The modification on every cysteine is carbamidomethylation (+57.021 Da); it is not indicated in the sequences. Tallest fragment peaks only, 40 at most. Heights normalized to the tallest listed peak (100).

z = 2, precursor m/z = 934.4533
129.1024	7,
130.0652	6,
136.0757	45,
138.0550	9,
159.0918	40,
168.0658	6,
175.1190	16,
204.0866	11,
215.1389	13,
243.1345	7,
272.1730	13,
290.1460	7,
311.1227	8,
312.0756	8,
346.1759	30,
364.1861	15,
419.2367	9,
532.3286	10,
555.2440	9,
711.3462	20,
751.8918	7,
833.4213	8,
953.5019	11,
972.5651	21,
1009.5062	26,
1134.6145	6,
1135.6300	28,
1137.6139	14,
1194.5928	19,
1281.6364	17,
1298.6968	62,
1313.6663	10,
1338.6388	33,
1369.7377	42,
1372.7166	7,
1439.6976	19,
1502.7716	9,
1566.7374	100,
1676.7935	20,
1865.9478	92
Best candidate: ELWTGSGQGIQRPFYE, probability 99%
PTMs: none; Formula: C85H122N22O26; Mass error: +1.1 ppm; Intensity explained: 32%; Order not fixed by the main ion series: E1-L2, G7-Q8, G9-Q11, P13-F14, Y15-E16
Fragment matches: y2 (311.12), y4 (555.24), y5 (711.35), y8 (1009.51), y10 (1194.59), y11 (1281.64), y12 (1338.64), y13 (1439.70), b2 (243.13), b12 (1313.67), a2 (215.14), Y immonium (136.08), W immonium (159.09)

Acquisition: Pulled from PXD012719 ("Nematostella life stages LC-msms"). Species of origin: Nematostella vectensis. The digest was prepared with trypsin. For these measurements the instrument was Q Exactive. Note that fragments of known charge are reported as if singly charged.